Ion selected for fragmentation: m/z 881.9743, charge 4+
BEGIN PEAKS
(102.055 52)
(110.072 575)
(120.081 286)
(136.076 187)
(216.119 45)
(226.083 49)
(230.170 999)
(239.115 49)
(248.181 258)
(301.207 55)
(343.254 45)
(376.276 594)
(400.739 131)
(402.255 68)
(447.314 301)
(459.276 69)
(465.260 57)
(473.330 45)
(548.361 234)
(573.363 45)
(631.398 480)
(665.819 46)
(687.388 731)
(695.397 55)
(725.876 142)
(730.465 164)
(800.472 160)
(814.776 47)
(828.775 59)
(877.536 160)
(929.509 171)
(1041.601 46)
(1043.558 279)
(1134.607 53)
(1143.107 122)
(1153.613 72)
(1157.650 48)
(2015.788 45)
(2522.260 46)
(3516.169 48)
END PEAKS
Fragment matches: 376.276 (y1) | 447.314 (y2) | 548.361 (y3) | 695.397 (y4) | 301.207 (b1) | 402.255 (b2) | 459.276 (b3) | 687.388 (b5) | 800.472 (b6) | 929.509 (b7) | 1043.558 (b8) | 631.398 (y4-CH4SO) | 730.465 (y5-CH4SO) | 877.536 (y6-CH4SO) | 239.115 (int. TH) | 102.055 (imm(E)) | 110.072 (imm(H)) | 120.081 (imm(F)) | 136.076 (imm(Y)) | 230.170 (tag ion)
Peptide matches:
#1 (tmt)-ATGIDLENIVYYK(tmt)DETHYFVM(ox)TAK(tmt) | 0.90
Modified residues: a TMT 6/10/11-plex tag on the N-terminus, a TMT 6/10/11-plex tag on K13, oxidation on M21 and a TMT 6/10/11-plex tag on K24 | Elemental formula: C153[13C]12H253N32[15N]3O47S | Monoisotopic mass: 3523.8517 Da | Mass error: +4.6 ppm | Intensity explained: 80% | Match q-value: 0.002 | Source protein: [F-actin]-monooxygenase MICAL1 (Mical1, Q8VDP3) | Residues: 276-299 | Measured neutral mass: 3523.868 Da | Residues the ladder does not order: I4-D5, I9-V20

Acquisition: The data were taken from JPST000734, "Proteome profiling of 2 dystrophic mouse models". The origin of the sample is Mus musculus. Sample details: strain: C57BL/6 background; material: tibialis anterior muscle; health: mixed: healthy and Duchenne muscular dystrophy models; multiplexed genotypes: wild type, mdx, mdx52 (3 mice each); fraction: IEF fraction 68. The proteins were cleaved with trypsin. Acquired on Q Exactive with HCD.